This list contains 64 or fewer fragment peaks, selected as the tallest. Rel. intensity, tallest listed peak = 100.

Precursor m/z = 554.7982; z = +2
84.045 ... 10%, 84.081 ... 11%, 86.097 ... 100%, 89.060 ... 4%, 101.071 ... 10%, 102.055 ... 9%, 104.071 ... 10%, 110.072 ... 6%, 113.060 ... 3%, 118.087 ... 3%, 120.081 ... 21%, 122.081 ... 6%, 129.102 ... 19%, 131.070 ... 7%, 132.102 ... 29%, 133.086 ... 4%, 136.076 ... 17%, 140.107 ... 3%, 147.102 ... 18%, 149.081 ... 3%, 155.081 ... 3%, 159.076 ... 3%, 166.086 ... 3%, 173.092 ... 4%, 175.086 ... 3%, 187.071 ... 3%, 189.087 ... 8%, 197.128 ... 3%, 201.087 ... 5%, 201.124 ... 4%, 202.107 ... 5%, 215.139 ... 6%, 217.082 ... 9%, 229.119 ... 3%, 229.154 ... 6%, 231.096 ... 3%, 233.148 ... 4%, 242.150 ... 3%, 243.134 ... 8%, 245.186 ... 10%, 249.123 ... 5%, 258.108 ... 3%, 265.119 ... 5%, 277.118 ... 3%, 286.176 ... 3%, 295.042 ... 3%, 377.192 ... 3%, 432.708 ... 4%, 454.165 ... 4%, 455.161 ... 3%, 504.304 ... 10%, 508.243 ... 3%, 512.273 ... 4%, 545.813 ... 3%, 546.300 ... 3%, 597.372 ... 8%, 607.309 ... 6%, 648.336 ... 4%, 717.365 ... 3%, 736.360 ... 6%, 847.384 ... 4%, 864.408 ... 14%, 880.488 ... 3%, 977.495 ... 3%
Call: SEKYVEQLL [very high, 99%]
Chemical formula: C50H81N11O17; Mass error: +0.6 ppm; Explained intensity: 53%; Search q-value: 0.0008; Observed mass: 1107.582 Da; Order not shown by the fragments: S1-E2, K3-Y4, E6-Q7
Interpreted peaks: y1 (132.102), y2 (245.186), b2 (217.082), b4 (508.243), b5 (607.309), b7 (864.408), b7^2 (432.708), b8 (977.495), b7-NH3 (847.384), a2 (189.087), int VE-CO (201.124), int VE (229.119), int QL (242.150), int EQ (258.108), immonium E-H2O (84.045), immonium K-NH3 (84.081), immonium L/I (86.097), immonium Q (101.071), immonium E (102.055), immonium Y (136.076)

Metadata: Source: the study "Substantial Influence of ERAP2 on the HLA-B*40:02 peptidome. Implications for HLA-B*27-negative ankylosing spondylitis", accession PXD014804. Species: Homo sapiens. Conditions of this sample: strain: HMy2.C1R transfected with HLA-B*40:02; material: B lymphoblastoid cells; extract: HLA class I-bound peptides (W6/32 immunoaffinity, acid elution). Sample preparation did not include digestion with a protease. The spectra come from Q Exactive, and fragmentation was by HCD.